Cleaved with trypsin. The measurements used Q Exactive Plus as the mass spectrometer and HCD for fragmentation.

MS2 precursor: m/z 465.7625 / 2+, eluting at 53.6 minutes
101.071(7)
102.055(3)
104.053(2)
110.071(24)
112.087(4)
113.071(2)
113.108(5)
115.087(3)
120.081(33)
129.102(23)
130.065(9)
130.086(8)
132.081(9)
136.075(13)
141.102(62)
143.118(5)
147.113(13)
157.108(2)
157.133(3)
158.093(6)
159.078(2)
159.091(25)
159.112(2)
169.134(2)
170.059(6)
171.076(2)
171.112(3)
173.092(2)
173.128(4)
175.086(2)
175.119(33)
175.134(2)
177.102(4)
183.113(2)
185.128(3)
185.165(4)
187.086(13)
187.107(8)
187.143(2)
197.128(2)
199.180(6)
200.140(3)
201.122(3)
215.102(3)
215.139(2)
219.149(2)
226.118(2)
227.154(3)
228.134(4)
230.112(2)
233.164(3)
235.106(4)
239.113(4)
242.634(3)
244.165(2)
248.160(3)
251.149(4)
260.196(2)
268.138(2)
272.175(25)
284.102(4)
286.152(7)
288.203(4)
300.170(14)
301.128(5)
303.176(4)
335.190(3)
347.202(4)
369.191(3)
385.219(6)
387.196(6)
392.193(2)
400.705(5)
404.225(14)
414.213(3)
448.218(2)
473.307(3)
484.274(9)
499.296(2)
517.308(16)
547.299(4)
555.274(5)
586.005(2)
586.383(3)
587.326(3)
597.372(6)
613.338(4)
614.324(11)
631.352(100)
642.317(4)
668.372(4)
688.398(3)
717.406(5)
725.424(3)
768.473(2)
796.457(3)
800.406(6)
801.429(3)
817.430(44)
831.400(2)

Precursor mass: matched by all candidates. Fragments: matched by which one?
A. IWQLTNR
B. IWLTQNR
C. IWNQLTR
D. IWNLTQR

D
b and y ions that find a matching peak: 4 for A, 4 for B, 6 for C and 8 for D.

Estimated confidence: 99%
Peak assignments: 175.12 [y1 +R], 303.18 [y2 +Q], 404.23 [y3 +T], 517.31 [y4 +L], 631.35 [y5 +N], 817.43 [y6 +W], 300.17 [b2 +IW], 414.21 [b3 +N], 157.11 [y1-H2O], 158.09 [y1-NH3], 286.15 [y2-NH3], 387.20 [y3-NH3], 499.30 [y4-H2O], 613.34 [y5-H2O], 614.32 [y5-NH3], 800.41 [y6-NH3], 400.71 [y6-NH3++], 272.18 [a2], 187.14 [internal-LT-CO], 197.13 [internal-LT-H2O], 200.14 [internal-NL-CO], 215.14 [internal-LT], 228.13 [internal-NL], 230.11 [internal-TQ], 301.13 [internal-WN], 101.07 [immonium Q], 112.09 [immonium R-NH3], 159.09 [immonium W]